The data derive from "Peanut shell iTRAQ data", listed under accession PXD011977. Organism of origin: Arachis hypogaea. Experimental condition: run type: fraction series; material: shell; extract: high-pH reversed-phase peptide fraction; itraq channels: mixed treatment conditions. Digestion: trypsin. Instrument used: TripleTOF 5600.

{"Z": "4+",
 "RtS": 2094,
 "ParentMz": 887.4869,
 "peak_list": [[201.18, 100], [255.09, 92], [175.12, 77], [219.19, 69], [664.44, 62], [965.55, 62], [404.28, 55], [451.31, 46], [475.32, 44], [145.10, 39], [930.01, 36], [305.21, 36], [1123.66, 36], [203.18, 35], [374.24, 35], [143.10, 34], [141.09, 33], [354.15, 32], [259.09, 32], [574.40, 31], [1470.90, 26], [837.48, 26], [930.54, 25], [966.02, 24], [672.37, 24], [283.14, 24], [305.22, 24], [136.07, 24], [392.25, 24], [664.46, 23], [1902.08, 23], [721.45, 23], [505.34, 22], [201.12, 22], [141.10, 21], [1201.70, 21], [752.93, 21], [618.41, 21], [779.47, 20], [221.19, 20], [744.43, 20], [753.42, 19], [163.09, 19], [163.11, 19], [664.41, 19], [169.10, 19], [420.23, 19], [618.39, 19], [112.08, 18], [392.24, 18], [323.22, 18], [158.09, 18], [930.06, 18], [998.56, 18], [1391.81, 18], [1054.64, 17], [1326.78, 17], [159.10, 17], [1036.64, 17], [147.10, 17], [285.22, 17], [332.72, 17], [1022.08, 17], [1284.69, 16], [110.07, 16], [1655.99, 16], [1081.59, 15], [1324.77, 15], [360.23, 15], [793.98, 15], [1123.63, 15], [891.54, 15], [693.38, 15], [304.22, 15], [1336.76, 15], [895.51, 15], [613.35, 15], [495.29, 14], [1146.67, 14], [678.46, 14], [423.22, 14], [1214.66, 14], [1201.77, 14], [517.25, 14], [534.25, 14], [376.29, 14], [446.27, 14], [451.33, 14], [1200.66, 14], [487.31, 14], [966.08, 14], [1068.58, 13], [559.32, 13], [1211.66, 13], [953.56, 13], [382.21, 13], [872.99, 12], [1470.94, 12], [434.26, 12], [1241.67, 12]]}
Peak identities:
* 175.12 = y1
* 664.44 = y3
* 332.72 = y3++
* 779.47 = y4
* 1123.63 = y8
* 1336.76 = y10
* 752.93 = y12++
* 392.25 = b1
* 618.41 = b3
* 1146.67 = b8
* 744.43 = b11++
* 837.48 = b13++
* 872.99 = b14++
* 930.01 = b15++
* 965.55 = b16++
* 1022.08 = b17++
* 1284.69 = b23++
* 158.09 = y1-NH3
* 487.31 = b2-H2O
* 613.35 = b9-H2O++
* 382.21 = int PANV
Leading candidate: [iTRAQ8plex]-SLLATAERPFPVSANAIPANVSGLSN[Deamidated]GK[iTRAQ8plex]R (confident)
Modifications: an iTRAQ 8-plex tag on the N-terminus, deamidation on N26 and an iTRAQ 8-plex tag on K28 | Theoretical neutral mass: 3545.9779 Da | Precursor mass error: -16.7 ppm | Explained intensity: 22% | Bonds covered: 15 of 28 | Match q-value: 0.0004